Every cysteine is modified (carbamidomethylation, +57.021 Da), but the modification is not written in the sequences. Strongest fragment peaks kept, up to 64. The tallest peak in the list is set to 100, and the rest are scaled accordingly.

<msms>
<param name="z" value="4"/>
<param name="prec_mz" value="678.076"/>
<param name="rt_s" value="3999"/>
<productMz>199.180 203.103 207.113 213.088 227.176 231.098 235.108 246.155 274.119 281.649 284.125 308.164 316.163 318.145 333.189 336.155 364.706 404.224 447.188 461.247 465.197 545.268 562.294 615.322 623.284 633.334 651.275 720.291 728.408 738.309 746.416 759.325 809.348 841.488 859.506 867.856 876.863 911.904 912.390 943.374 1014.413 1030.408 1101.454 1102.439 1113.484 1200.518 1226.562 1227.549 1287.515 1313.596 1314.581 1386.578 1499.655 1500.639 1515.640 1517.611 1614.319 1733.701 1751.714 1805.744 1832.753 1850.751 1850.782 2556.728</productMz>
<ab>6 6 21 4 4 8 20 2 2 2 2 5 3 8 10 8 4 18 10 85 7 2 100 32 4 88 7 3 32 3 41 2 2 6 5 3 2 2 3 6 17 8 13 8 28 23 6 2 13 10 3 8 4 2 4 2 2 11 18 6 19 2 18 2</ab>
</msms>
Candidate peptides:
1. YATEWSPEEYHTADAVILATGASAR (99%)
Modifications: none
Formula: C120H177N31O41
Monoisotopic mass: 2708.2718 Da
Bond coverage: 14 of 24
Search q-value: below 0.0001
Protein match: Thioredoxin reductase (SMACR_01623, A0A8S9A557)
Protein positions: 98-122
Species: Sordaria macrospora
Observed mass: 2708.275 Da
Order taken from the database: Y1-A2, P7-A15, A24-R25
Explained peaks: y2 = 246.155, y3 = 333.189, y4 = 404.224, y5 = 461.247, y6 = 562.294, y6++ = 281.649, y7 = 633.334, y8 = 746.416, y9 = 859.506, b2 = 235.108, b3 = 336.155, b4 = 465.197, b5 = 651.275, b6 = 738.309, b15 = 1751.714, b16 = 1850.782, y3-NH3 = 316.163, y6-NH3 = 545.268, y7-H2O = 615.322, y8-H2O = 728.408, y8-H2O++ = 364.706, y9-H2O = 841.488, b3-H2O = 318.145, b4-H2O = 447.188, b6-H2O = 720.291, b15-H2O = 1733.701, a2 = 207.113, a3 = 308.164, a5 = 623.284, int. IL-CO = 199.180, int. TE-CO = 203.103, int. TE-H2O = 213.088, int. IL = 227.176, int. TE = 231.098, int. WS = 274.119

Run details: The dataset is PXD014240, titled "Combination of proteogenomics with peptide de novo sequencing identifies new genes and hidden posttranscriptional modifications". Taxon: Sordaria macrospora. For digestion, trypsin was used.